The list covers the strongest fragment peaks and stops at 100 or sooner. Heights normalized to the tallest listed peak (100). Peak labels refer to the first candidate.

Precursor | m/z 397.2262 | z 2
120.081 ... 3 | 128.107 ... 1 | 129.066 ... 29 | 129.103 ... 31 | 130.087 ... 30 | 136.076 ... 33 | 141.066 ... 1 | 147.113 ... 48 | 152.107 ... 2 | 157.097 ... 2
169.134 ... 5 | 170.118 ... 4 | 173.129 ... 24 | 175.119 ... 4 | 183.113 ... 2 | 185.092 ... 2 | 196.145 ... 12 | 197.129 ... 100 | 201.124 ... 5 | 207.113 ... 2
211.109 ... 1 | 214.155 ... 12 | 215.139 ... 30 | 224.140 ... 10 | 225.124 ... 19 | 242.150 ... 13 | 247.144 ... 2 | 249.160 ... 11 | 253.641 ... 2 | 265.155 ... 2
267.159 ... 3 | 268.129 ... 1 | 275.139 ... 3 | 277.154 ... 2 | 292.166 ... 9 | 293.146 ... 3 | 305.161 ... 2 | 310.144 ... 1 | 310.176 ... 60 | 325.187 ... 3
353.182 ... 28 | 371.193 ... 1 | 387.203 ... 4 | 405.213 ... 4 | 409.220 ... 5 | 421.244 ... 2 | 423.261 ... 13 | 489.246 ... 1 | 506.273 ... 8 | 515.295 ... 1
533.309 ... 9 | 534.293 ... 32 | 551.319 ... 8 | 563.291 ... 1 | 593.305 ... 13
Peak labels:
y1-H2O: 129.103
y1-NH3: 130.087
immonium Y: 136.076
y1: 147.113
int AAV: 242.150
y2-H2O: 292.166
y2-NH3: 293.146
y2: 310.176
b4-H2O: 353.182
b4: 371.193
y3: 423.261
ID: EAAVLYK
Assignment confidence: 85%
Modified residues: none | Formula: C37H60N8O11 | Calculated monoisotopic mass: 792.4382 Da | Precursor error: -0.4 ppm | Protein match: Titin (TTN, Q8WZ42) | Residues whose order the peaks leave open: E1-V4

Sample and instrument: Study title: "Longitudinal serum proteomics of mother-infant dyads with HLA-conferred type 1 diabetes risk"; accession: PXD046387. Sample organism: Homo sapiens. Sample conditions: material: serum; clinical group: HLA-conferred type 1 diabetes risk. Digestion protease: trypsin. MS instrument: Q Exactive HF | fragmentation: HCD.